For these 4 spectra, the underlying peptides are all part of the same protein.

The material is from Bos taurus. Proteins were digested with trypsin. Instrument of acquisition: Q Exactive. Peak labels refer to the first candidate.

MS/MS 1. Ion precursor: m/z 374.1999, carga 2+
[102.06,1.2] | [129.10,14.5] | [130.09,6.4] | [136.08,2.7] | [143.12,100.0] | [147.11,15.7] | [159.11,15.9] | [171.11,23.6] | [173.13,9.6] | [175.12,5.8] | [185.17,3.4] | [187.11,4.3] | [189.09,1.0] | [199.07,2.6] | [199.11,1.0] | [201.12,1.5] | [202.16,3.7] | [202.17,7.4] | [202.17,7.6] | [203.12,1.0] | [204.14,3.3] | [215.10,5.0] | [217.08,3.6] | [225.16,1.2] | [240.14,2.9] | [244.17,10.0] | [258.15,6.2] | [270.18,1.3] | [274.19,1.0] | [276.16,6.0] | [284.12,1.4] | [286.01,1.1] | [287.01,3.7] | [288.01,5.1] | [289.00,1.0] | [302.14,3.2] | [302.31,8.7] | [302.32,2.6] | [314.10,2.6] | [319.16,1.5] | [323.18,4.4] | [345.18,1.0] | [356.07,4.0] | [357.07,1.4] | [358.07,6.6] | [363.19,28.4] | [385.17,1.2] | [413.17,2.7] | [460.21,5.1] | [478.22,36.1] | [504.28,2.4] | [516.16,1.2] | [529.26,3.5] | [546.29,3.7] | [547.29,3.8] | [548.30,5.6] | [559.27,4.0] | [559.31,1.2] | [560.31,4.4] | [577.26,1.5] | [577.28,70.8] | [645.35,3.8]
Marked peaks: 102.06 E immonium | 129.10 y1-H2O | 130.09 y1-NH3 | 143.12 a2 | 147.11 y1 | 171.11 b2 | 187.11 int VD-CO | 189.09 int SE-CO | 199.07 int SE-H2O | 215.10 int VD | 217.08 int SE | 258.15 y2-H2O | 270.18 b3 | 276.16 y2 | 284.12 int VDS-H2O | 302.14 int VDS | 345.18 y3-H2O | 363.19 y3 | 460.21 y4-H2O | 478.22 y4 | 559.27 y5-H2O | 577.28 y5
Shortlist:
* GLVDSEK - 99%

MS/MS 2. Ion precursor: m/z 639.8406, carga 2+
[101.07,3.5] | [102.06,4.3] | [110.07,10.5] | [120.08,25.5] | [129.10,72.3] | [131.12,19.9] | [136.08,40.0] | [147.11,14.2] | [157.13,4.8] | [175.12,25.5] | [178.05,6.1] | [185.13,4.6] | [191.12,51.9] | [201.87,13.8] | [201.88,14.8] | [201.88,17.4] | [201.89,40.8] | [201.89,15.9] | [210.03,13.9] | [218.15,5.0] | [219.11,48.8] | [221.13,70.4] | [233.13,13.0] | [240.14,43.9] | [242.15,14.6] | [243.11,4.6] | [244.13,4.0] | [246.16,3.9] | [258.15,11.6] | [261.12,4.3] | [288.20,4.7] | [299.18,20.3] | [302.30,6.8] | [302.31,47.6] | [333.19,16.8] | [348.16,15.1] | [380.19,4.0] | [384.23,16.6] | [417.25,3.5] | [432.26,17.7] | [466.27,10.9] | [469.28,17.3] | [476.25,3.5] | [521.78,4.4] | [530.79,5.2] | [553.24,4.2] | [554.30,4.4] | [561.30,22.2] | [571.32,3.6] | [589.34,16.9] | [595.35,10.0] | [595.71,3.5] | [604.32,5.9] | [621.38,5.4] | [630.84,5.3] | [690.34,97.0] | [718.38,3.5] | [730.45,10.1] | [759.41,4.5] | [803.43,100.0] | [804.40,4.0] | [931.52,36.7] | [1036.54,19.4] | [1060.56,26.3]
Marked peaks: 102.06 E immonium | 120.08 F immonium | 175.12 y1 | 191.12 a2 | 219.11 b2 | 240.14 int EK-H2O | 246.16 y2 | 258.15 int EK | 333.19 y3 | 348.16 b3 | 432.26 y4 | 466.27 y8²⁺ | 476.25 b4 | 521.78 y9-H2O²⁺ | 530.79 y9²⁺ | 561.30 y5 | 571.32 b5-H2O | 589.34 b5 | 604.32 y10²⁺ | 630.84 precursor-H2O²⁺ | 690.34 y6 | 718.38 b6 | 803.43 y7 | 931.52 y8 | 1060.56 y9
Shortlist:
* AFEKIEEVSAR - 99%

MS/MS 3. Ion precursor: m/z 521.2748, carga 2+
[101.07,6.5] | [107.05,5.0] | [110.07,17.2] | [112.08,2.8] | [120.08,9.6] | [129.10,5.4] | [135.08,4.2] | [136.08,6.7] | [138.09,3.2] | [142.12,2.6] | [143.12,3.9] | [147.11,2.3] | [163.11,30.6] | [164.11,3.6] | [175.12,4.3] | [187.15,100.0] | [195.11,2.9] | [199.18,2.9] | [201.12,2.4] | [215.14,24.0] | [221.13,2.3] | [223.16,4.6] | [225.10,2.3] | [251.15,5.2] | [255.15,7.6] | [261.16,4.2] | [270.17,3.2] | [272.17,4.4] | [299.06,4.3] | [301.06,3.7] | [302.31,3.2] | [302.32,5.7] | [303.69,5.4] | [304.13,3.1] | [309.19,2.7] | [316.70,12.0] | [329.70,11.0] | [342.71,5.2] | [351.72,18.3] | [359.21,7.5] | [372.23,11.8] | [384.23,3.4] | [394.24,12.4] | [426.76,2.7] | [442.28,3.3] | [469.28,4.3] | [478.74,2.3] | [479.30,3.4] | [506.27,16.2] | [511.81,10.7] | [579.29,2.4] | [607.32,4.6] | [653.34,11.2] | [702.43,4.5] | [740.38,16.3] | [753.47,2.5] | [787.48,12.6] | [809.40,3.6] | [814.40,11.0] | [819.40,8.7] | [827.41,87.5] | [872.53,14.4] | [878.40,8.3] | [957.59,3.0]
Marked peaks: 120.08 F immonium | 175.12 y1 | 187.15 a2 | 201.12 int LS | 215.14 b2 | 255.15 y2-NH3 | 272.17 y2 | 359.21 y3 | 506.27 y4 | 653.34 y5 | 740.38 y6 | 809.40 y7-H2O | 827.41 y7
Shortlist:
* TLSSFFSPR - 99%

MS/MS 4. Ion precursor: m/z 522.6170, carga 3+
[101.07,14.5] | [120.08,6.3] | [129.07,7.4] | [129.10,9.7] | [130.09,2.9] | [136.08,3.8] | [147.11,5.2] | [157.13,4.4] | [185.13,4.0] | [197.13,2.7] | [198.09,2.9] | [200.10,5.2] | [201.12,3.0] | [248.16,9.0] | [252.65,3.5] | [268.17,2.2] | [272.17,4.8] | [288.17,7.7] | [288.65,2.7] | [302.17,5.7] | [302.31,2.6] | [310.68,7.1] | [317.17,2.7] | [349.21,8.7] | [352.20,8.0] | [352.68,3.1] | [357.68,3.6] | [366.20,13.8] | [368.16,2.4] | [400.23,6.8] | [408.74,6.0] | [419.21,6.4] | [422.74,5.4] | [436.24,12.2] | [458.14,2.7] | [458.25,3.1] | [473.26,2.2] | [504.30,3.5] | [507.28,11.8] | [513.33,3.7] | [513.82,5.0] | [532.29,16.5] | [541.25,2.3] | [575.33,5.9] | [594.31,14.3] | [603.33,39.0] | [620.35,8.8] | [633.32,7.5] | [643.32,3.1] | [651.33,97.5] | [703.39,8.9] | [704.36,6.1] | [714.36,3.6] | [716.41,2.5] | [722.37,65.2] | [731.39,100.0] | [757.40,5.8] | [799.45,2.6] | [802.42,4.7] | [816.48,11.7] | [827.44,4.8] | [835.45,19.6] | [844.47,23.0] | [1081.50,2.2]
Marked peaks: 101.07 Q immonium | 120.08 F immonium | 129.07 int AG | 129.10 y1-H2O | 130.09 y1-NH3 | 147.11 y1 | 157.13 int IA-CO | 185.13 int IA | 200.10 int AQ | 248.16 y2 | 288.65 y6-H2O²⁺ | 302.17 b5²⁺ | 317.17 y7-H2O²⁺ | 349.21 y3 | 352.68 y8-H2O²⁺ | 357.68 b6-NH3²⁺ | 366.20 b6²⁺ | 419.21 b3 | 422.74 b7²⁺ | 436.24 y4 | 458.25 b8²⁺ | 473.26 y10-H2O²⁺ | 504.30 a4 | 507.28 y5 | 532.29 b4 | 575.33 a5 | 594.31 y6 | 603.33 b5 | 633.32 y7-H2O | 651.33 y7 | 703.39 a6 | 704.36 y8-H2O | 714.36 b6-NH3 | 722.37 y8 | 731.39 b6 | 816.48 a7 | 827.44 b7-NH3 | 835.45 y9 | 844.47 b7
Shortlist:
* FRDIAQLAGSASTTK - 99%

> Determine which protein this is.
DNA ligase (LIG1, A0A3S5ZPU0).

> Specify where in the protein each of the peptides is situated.
TLSSFFSPR (377-385), AFEKIEEVSAR (444-454), FRDIAQLAGSASTTK (557-571), GLVDSEK (1009-1015).

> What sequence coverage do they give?
Of 1068 residues, they cover 42 (4%).